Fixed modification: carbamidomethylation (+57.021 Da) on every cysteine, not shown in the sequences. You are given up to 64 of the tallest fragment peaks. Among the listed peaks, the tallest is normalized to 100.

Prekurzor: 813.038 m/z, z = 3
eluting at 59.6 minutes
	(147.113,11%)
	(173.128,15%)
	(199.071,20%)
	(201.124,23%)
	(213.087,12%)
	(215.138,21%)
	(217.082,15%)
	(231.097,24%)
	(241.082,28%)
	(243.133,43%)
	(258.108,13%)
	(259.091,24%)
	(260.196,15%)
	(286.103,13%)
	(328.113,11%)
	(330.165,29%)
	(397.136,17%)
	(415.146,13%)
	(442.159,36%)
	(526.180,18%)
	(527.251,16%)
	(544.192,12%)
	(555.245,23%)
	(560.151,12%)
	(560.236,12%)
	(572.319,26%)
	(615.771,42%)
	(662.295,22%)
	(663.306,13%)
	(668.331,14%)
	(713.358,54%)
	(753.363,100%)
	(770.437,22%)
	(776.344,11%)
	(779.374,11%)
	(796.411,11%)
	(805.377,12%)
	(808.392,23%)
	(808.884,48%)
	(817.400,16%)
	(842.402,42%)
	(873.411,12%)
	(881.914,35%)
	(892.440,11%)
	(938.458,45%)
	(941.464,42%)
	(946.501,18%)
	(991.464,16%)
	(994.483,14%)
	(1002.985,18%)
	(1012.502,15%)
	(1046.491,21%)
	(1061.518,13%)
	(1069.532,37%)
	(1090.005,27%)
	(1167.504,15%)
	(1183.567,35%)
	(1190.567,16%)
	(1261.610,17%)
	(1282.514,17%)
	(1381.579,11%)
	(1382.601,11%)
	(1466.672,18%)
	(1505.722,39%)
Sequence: EESSELEQPFAQ[+0.9840]DTSSVGPDRK (prob. 0.99)
Modifications: deamidation on Q12 | Molecular formula: C101H157N27O43 | Calculated monoisotopic mass: 2436.0929 Da | Intensity explained: 54% | Backbone bonds with an ion: 13 of 21 | Measured neutral mass: 2436.092 Da | Stretches of unproven order: P9-F10, T14-V17, G18-R21
Marked peaks:
	(147.113,11%) = y1
	(173.128,15%) = unknown
	(199.071,20%) = ES-H2O internal
	(201.124,23%) = unknown
	(213.087,12%) = PD internal
	(215.138,21%) = EL-CO internal
	(217.082,15%) = ES internal
	(231.097,24%) = a2
	(241.082,28%) = b2-H2O
	(243.133,43%) = EL internal
	(258.108,13%) = EQ internal
	(259.091,24%) = b2
	(260.196,15%) = unknown
	(286.103,13%) = unknown
	(328.113,11%) = b3-H2O
	(330.165,29%) = SEL internal
	(397.136,17%) = unknown
	(415.146,13%) = b4-H2O
	(442.159,36%) = unknown
	(526.180,18%) = unknown
	(527.251,16%) = unknown
	(544.192,12%) = b5-H2O
	(555.245,23%) = unknown
	(560.151,12%) = unknown
	(560.236,12%) = PFAQ[+0.9840]D internal
	(572.319,26%) = y5
	(615.771,42%) = unknown
	(662.295,22%) = unknown
	(663.306,13%) = unknown
	(668.331,14%) = unknown
	(713.358,54%) = unknown
	(753.363,100%) = y14 2+
	(770.437,22%) = unknown
	(776.344,11%) = unknown
	(779.374,11%) = unknown
	(796.411,11%) = unknown
	(805.377,12%) = unknown
	(808.392,23%) = y15-H2O 2+
	(808.884,48%) = y15-NH3 2+
	(817.400,16%) = y15 2+
	(842.402,42%) = unknown
	(873.411,12%) = y16-NH3 2+
	(881.914,35%) = y16 2+
	(892.440,11%) = unknown
	(938.458,45%) = y17 2+
	(941.464,42%) = unknown
	(946.501,18%) = y9
	(991.464,16%) = unknown
	(994.483,14%) = y18-NH3 2+
	(1002.985,18%) = y18 2+
	(1012.502,15%) = unknown
	(1046.491,21%) = y19 2+
	(1061.518,13%) = y10
	(1069.532,37%) = unknown
	(1090.005,27%) = y20 2+
	(1167.504,15%) = unknown
	(1183.567,35%) = unknown
	(1190.567,16%) = y11
	(1261.610,17%) = y12
	(1282.514,17%) = unknown
	(1381.579,11%) = unknown
	(1382.601,11%) = unknown
	(1466.672,18%) = unknown
	(1505.722,39%) = y14

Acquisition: This one is from Homo sapiens. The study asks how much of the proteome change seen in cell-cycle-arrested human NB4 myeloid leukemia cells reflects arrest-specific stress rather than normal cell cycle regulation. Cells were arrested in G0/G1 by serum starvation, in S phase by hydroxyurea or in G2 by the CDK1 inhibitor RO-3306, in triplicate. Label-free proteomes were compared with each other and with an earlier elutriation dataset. The sample was digested using trypsin. The spectra were recorded with HCD fragmentation.